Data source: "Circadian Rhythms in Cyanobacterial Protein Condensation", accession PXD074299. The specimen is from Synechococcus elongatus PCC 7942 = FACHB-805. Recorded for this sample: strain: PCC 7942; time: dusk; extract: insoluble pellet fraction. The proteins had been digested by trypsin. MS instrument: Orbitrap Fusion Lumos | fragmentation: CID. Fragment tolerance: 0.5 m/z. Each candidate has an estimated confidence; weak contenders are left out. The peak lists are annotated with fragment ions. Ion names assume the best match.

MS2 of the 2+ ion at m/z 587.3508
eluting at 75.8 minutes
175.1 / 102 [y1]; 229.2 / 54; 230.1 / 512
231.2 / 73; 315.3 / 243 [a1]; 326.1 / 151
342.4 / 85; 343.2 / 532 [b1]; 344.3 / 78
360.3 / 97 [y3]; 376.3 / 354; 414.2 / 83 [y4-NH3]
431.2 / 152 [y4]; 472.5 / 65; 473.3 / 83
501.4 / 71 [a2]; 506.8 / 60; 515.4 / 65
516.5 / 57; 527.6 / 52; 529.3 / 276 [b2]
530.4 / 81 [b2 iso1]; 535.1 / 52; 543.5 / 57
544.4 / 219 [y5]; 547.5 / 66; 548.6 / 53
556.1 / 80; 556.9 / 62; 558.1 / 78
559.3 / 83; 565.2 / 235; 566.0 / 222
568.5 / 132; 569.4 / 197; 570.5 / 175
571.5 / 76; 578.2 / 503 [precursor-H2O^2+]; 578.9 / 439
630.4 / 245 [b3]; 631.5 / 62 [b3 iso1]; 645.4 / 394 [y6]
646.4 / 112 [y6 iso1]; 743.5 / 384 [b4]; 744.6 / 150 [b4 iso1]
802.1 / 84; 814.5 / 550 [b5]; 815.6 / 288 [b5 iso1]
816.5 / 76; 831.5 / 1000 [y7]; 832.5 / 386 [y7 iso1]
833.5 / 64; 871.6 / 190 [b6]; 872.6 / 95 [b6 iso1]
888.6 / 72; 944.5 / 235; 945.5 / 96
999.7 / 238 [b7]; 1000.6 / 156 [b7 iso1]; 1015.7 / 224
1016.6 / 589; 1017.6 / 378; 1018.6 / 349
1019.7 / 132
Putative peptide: [TMT6plex]-LWTLAGQR [99%]
Mods: a TMT 6/10/11-plex tag on the N-terminus; Theoretical neutral mass: 1172.6869 Da; Backbone bonds with an ion: 7 of 7; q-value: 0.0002; Protein's organism: Synechococcus elongatus